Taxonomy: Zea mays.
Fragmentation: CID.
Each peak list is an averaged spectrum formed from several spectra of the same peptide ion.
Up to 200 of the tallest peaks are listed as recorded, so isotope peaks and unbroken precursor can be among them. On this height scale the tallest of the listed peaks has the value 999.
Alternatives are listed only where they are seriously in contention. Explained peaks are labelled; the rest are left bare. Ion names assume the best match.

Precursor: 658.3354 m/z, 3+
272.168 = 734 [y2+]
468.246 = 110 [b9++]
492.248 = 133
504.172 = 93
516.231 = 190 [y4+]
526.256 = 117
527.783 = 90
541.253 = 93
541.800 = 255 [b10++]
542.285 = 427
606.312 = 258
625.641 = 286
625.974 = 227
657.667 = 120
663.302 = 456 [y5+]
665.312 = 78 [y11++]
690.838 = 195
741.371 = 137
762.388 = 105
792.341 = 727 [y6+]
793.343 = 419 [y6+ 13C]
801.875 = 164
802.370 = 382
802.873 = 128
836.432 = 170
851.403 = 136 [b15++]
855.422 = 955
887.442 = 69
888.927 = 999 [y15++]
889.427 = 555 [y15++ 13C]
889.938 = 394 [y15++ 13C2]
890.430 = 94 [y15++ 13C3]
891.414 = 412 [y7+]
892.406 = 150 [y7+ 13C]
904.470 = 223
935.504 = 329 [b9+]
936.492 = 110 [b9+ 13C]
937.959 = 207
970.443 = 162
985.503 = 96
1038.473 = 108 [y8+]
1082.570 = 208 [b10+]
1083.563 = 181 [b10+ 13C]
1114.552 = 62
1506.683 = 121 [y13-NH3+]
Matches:
1. VPPRPPGYAFVEFEDPR, 0.99
Modifications: none
Molecular formula: C93H133N23O25
Theoretical neutral mass: 1971.9843 Da
Order not fixed by the main ion series: V1-P2, P3-P6, G7-A9, E14-D15, P16-R17